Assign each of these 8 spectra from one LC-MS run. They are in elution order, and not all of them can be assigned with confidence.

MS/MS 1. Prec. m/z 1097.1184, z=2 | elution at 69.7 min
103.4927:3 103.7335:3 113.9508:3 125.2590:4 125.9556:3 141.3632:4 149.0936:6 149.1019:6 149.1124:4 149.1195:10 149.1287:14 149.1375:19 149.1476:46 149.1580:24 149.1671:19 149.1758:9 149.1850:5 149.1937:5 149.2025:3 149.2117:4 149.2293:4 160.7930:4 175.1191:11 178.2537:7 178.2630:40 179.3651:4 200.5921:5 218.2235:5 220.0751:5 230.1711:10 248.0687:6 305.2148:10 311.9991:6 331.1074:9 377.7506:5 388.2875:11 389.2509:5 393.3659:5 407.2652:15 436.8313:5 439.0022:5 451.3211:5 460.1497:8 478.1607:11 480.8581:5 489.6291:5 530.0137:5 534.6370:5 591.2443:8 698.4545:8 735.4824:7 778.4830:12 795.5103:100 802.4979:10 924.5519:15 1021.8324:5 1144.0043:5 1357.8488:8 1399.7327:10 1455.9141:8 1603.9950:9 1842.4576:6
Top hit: C[+57.0215]STELFVK[+304.2071]EPPVLITR 99%
PTMs: carbamidomethylation on C1 and a TMTpro tag on K8
Intensity explained: 37%
Protein: Myosin-binding protein C, cardiac-type (Mybpc3, O70468)
Interpreted peaks: 175.1191 [y1]; 220.0751 [a2]; 248.0687 [b2]; 305.2148 [whole tag]; 331.1074 [b3-H2O]; 389.2509 [y3]; 407.2652 [int PPVL]; 460.1497 [b4-H2O]; 478.1607 [b4]; 591.2443 [b5]; 698.4545 [y6]; 778.4830 [y7-NH3]; 795.5103 [y7]; 924.5519 [y8]; 1455.9141 [y10]

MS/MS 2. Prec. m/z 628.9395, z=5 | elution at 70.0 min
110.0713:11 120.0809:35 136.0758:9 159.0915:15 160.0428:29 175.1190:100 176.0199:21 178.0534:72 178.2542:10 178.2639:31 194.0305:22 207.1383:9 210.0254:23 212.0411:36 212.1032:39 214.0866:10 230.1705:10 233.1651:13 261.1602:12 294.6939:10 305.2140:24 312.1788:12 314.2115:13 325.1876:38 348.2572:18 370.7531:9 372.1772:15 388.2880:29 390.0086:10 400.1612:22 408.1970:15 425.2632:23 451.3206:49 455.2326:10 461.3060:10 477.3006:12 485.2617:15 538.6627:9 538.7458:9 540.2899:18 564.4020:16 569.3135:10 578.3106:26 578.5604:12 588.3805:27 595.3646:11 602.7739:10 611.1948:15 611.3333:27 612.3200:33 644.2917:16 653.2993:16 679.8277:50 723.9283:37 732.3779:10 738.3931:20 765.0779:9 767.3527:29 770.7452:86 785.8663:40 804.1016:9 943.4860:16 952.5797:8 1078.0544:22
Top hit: LFM[+15.9949]PNLVPPK[+304.2071]IPDGERVDFDDIHR 90%
PTMs: oxidation on M3 and a TMTpro tag on K10
Intensity explained: 36%
Protein: Troponin T, cardiac muscle (Tnnt2, P50752)
Interpreted peaks: 110.0713 [imm. H]; 120.0809 [imm. F]; 175.1190 [y1]; 233.1651 [a2]; 261.1602 [b2]; 305.2140 [whole tag]; 312.1788 [y2]; 325.1876 [int PNL]; 408.1970 [b3]; 425.2632 [y3]; 540.2899 [y4]; 679.8277 [y11(2+)]; 732.3779 [b6]; 738.3931 [y16(3+)]; 770.7452 [y17(3+)]; 785.8663 [y13(2+)]; 952.5797 [int PPK[+304.2071]IPD]

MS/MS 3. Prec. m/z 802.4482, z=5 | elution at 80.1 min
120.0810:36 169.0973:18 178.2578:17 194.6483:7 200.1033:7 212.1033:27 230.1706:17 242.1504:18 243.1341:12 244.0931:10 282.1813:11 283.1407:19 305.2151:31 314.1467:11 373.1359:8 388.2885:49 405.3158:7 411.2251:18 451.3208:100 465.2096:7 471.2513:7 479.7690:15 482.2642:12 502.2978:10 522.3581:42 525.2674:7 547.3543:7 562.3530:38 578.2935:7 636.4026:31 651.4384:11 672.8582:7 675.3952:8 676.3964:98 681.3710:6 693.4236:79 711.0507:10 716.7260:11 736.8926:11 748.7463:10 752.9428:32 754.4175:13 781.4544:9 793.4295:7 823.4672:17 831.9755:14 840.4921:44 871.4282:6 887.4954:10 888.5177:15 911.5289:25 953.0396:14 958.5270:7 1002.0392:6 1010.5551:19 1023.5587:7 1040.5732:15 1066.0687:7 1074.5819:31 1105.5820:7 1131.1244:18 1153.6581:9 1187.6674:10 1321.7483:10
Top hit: K[+304.2071]ENPNANK[+304.2071]GTLEDQIIQANPALEAFGNAK[+304.2071] 80% / [+304.2071]-KENPNANK[+304.2071]GTLEDQIIQANPALEAFGNAK[+304.2071] 20%
Localization is not certain.
Protein: Myosin-6 (Myh6, Q02566)
Interpreted peaks (first sequence): 120.0810 [imm. F]; 169.0973 [int PA]; 200.1033 [int QA]; 212.1033 [int NP]; 242.1504 [int QI]; 243.1341 [int LE]; 244.0931 [int EN]; 282.1813 [int PAL]; 283.1407 [int PNA]; 305.2151 [whole tag]; 314.1467 [int QAN]; 373.1359 [int EDQ]; 405.3158 [a1]; 411.2251 [int PALE]; 451.3208 [y1]; 471.2513 [b6-NH3(2+)]; 479.7690 [b6(2+)]; 482.2642 [int PALEA]; 502.2978 [b8(3+)]; 522.3581 [y2]; 547.3543 [int NK[+304.2071]]; 562.3530 [b2]; 636.4026 [y3]; 676.3964 [b3]; 693.4236 [y4]; 716.7260 [b14(3+)]; 752.9428 [b8(2+)]; 754.4175 [b15(3+)]; 781.4544 [b9(2+)]; 823.4672 [y5-NH3]; 831.9755 [b10(2+)]; 840.4921 [y5]; 887.4954 [b5]; 888.5177 [b11(2+)]; 911.5289 [y6]; 953.0396 [b12(2+)]; 958.5270 [b6]; 1002.0392 [b13-NH3(2+)]; 1010.5551 [b13(2+)]; 1040.5732 [y7]; 1066.0687 [b14-NH3(2+)]; 1074.5819 [b14(2+)]; 1131.1244 [b15(2+)]; 1153.6581 [y8]; 1187.6674 [b16(2+)]; 1321.7483 [y10]

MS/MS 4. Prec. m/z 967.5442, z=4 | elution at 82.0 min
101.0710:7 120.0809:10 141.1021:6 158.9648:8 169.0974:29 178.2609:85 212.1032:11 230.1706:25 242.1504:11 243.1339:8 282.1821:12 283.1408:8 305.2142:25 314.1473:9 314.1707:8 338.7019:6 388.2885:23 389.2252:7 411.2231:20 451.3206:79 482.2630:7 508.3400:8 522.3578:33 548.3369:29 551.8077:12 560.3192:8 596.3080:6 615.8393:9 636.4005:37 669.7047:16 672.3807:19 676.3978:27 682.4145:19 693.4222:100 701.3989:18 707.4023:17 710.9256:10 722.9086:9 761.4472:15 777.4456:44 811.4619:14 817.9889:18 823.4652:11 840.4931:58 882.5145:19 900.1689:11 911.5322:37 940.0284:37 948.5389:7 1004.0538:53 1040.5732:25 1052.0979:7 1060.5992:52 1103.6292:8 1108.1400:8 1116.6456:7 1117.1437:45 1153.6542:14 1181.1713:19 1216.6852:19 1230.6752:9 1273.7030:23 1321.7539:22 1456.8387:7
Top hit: [+304.2071]-KDQTPGK[+304.2071]GTLEDQIIQANPALEAFGNAK[+304.2071] 75% / K[+304.2071]DQTPGK[+304.2071]GTLEDQIIQANPALEAFGNAK[+304.2071] 20%
Localization is not certain.
Protein: Myosin-7 (Myh7, Q91Z83)
Interpreted peaks (first sequence): 101.0710 [imm. Q]; 120.0809 [imm. F]; 141.1021 [int PA-CO]; 169.0974 [int PA]; 212.1032 [int NP]; 242.1504 [int QI]; 243.1339 [int LE]; 282.1821 [int PAL]; 283.1408 [int ANP]; 305.2142 [whole tag]; 314.1473 [int QAN]; 314.1707 [int ALE]; 338.7019 [b3(2+)]; 389.2252 [b4(2+)]; 411.2231 [int PALE]; 451.3206 [y1]; 482.2630 [int PALEA]; 522.3578 [y2]; 548.3369 [b2]; 636.4005 [y3]; 669.7047 [b13(3+)]; 676.3978 [b3]; 682.4145 [b7(2+)]; 693.4222 [y4]; 707.4023 [b14(3+)]; 710.9256 [b8(2+)]; 761.4472 [b9(2+)]; 777.4456 [b4]; 811.4619 [b17(3+)]; 817.9889 [b10(2+)]; 823.4652 [y5-NH3]; 840.4931 [y5]; 882.5145 [b11(2+)]; 911.5322 [y6]; 940.0284 [b12(2+)]; 1004.0538 [b13(2+)]; 1040.5732 [y7]; 1060.5992 [b14(2+)]; 1108.1400 [b15-H2O(2+)]; 1117.1437 [b15(2+)]; 1153.6542 [y8]; 1181.1713 [b16(2+)]; 1216.6852 [b17(2+)]; 1273.7030 [b18(2+)]; 1321.7539 [y10]

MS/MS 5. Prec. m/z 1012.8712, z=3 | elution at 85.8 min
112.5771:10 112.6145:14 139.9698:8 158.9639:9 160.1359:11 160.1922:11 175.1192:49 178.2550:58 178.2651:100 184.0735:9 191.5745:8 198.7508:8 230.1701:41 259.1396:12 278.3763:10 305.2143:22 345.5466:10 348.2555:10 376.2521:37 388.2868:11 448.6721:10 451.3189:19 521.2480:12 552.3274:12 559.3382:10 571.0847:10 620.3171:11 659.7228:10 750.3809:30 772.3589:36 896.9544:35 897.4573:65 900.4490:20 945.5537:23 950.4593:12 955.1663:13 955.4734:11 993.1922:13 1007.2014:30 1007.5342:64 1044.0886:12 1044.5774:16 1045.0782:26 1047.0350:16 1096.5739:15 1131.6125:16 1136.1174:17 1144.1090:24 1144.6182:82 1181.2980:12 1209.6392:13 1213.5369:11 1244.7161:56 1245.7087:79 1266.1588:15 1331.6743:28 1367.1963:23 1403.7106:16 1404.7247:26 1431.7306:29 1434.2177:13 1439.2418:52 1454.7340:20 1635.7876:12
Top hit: [+304.2071]-AMQDAEVSK[+304.2071]SDIGEVILVGGMTR, carrying a sodium ion in place of a proton (+21.982 Da) at an undetermined site 40% / none of these 60%
Interpreted peaks: 175.1192 [y1]; 259.1396 [y2-NH3]; 305.2143 [whole tag]; 348.2555 [a1]; 376.2521 [b1]; 521.2480 [y5]; 620.3171 [y6]; 750.3809 [b4]; 896.9544 [b11(2+)]; 897.4573 [b11(2+) 13C]; 945.5537 [y9]; 950.4593 [b6]; 1007.2014 [parent-NH3(3+)]; 1007.5342 [parent-NH3(3+) 13C]; 1044.0886 [y17(2+)]; 1131.6125 [y11]; 1144.1090 [y19(2+)]; 1244.7161 [y12]; 1245.7087 [y12 13C]; 1431.7306 [b22(2+)]

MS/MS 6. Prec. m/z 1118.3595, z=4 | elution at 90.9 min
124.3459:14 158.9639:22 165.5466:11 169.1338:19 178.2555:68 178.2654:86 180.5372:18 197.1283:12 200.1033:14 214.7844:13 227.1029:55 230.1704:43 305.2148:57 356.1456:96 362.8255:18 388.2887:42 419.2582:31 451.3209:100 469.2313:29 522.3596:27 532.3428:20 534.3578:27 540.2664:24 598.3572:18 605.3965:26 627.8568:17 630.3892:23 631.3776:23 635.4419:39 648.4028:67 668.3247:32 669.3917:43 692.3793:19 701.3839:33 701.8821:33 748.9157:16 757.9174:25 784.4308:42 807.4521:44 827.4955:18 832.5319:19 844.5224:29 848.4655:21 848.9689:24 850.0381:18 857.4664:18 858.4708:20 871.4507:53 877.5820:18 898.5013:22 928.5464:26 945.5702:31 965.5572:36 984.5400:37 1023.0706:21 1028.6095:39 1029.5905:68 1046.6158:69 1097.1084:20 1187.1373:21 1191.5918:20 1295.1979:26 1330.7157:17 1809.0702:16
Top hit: QSK[+304.2071]PVTTPEEIAQVATISANGDK[+304.2071]DIGNIISDAM[+15.9949]K[+304.2071] 90%
PTMs: a TMTpro tag on K3, a TMTpro tag on K23, oxidation on M33 and a TMTpro tag on K34
Intensity explained: 67%
Protein: 60 kDa heat shock protein, mitochondrial (Hspd1, P63038)
Interpreted peaks: 169.1338 [int PV-CO]; 197.1283 [int PV]; 200.1033 [int AQ]; 227.1029 [int PE]; 305.2148 [whole tag]; 356.1456 [int PEE]; 451.3209 [y1]; 469.2313 [int PEEI]; 534.3578 [y2-CH4SO]; 540.2664 [int PEEIA]; 598.3572 [y2]; 605.3965 [y3-CH4SO]; 627.8568 [b9-H2O(2+)]; 630.3892 [b3-H2O]; 631.3776 [b3-NH3]; 648.4028 [b3]; 668.3247 [int PEEIAQ]; 669.3917 [y3]; 692.3793 [b10-H2O(2+)]; 701.3839 [b10(2+)]; 701.8821 [b10(2+) 13C]; 748.9157 [y11(2+)]; 757.9174 [b11(2+)]; 784.4308 [y4]; 807.4521 [y5-CH4SO]; 827.4955 [b5-NH3]; 844.5224 [b5]; 848.4655 [b13-H2O(2+)]; 848.9689 [b13-NH3(2+)]; 857.4664 [b13(2+)]; 871.4507 [y5]; 898.5013 [b14-NH3(2+)]; 928.5464 [b6-NH3]; 945.5702 [b6]; 984.5400 [y6]; 1028.6095 [b7-H2O]; 1029.5905 [b7-NH3]; 1046.6158 [b7]; 1187.1373 [y17(2+)]

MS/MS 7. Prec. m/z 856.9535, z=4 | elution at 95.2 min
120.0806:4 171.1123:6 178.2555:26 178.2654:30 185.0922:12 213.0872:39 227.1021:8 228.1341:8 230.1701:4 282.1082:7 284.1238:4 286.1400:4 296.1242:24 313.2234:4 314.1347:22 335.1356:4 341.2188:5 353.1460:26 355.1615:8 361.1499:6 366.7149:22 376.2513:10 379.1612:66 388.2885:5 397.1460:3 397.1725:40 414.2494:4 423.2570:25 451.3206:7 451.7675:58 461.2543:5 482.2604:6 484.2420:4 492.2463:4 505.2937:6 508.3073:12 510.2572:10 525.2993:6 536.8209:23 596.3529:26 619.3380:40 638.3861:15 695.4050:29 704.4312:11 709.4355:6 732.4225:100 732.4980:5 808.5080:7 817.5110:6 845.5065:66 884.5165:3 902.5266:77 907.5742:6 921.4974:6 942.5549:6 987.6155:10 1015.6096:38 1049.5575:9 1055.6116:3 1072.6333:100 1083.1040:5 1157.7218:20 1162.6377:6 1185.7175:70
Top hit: [+304.2071]-ALQDLGLRIVEMGDENATLDGTDVLFTGR with an M+1 precursor 30% / none of these 70%
Interpreted peaks: 120.0806 [imm. F]; 286.1400 [int DLG]; 376.2513 [b1]; 704.4312 [a4]; 732.4225 [b4]; 817.5110 [a5]; 845.5065 [b5]; 884.5165 [b6-H2O]; 902.5266 [b6]; 987.6155 [a7]; 1015.6096 [b7]

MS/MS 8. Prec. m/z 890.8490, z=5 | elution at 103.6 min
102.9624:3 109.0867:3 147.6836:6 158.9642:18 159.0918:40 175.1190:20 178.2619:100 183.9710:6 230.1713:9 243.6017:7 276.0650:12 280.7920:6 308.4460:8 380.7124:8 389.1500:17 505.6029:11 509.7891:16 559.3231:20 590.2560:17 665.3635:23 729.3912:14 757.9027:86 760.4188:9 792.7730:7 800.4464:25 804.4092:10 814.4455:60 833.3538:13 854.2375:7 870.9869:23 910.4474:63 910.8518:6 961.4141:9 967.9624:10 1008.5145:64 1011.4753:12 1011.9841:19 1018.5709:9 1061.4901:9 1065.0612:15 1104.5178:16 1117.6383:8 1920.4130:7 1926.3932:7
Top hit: [+304.2071]-IMRPTDVPDQGLLC[+57.0215]DLLWSDPDK[+304.2071]DVQGWGENDR with an M+1 precursor 99%
PTMs: a TMTpro tag on the N-terminus, carbamidomethylation on C14 and a TMTpro tag on K23
Intensity explained: 71%
Protein: Serine/threonine-protein phosphatase PP1-alpha catalytic subunit (Ppp1ca, P62137)
Interpreted peaks: 159.0918 [imm. W]; 175.1190 [y1]; 276.0650 [int C[+57.0215]D]; 389.1500 [int LC[+57.0215]D]; 509.7891 [b6(2+)]; 559.3231 [b7(2+)]; 590.2560 [y5]; 665.3635 [b9(2+)]; 729.3912 [b10(2+)]; 757.9027 [b11(2+)]; 760.4188 [int DPDK[+304.2071]]; 804.4092 [y11(2+)]; 814.4455 [b12(2+)]; 833.3538 [y7]; 870.9869 [b13(2+)]; 910.4474 [y13(2+)]; 961.4141 [y8]; 967.9624 [y14(2+)]; 1008.5145 [b15(2+)]; 1011.4753 [y15(2+)]; 1011.9841 [y15(2+) 13C]; 1018.5709 [b6]; 1065.0612 [b16(2+)]; 1104.5178 [y16(2+)]; 1117.6383 [b7]

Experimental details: The sample was taken from Mus musculus. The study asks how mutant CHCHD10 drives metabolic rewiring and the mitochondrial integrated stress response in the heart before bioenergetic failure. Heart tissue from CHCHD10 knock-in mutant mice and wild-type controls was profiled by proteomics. Conditions of this sample: material: heart. Protease for the digest: trypsin. The instrument was Orbitrap Fusion Lumos, and the fragmentation method was HCD.